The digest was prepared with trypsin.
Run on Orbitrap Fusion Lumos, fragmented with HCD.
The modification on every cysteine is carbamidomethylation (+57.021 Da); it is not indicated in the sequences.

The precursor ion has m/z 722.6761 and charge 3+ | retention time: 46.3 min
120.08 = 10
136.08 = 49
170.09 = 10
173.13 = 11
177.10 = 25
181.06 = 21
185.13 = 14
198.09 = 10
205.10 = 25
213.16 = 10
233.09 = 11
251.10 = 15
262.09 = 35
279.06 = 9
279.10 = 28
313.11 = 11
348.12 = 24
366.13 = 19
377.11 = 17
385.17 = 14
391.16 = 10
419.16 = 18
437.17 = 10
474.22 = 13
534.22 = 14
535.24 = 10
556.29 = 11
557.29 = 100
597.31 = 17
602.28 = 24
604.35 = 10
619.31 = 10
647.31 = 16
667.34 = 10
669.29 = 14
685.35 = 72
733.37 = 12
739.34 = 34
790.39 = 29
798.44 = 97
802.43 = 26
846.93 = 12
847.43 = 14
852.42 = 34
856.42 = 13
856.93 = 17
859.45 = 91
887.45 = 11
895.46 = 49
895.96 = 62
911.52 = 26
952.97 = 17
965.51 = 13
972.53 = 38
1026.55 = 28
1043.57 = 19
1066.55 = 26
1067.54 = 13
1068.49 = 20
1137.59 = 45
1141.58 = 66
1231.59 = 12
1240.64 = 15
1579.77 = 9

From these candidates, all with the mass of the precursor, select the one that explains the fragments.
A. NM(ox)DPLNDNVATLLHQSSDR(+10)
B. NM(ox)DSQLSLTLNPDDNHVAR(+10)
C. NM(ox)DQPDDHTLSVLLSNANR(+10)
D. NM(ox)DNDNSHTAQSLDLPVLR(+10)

A, sequence NM(ox)DPLNDNVATLLHQSSDR(+10).

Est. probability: 99%
Matched peaks: [(185.13, "y1"), (198.09, "b2-64"), (262.09, "b2"), (313.11, "b3-64"), (377.11, "b3"), (474.22, "y4"), (597.31, "y16(3+)"), (602.28, "y5"), (667.34, "y12-17(2+)"), (733.37, "y13(2+)"), (739.34, "y6"), (790.39, "y14(2+)"), (846.93, "y15(2+)"), (847.43, "y15(2+)+i"), (852.42, "y7"), (895.46, "y16(2+)"), (895.96, "y16(2+)+i"), (952.97, "y17(2+)"), (965.51, "y8"), (1066.55, "y9"), (1137.59, "y10"), (1579.77, "y14")]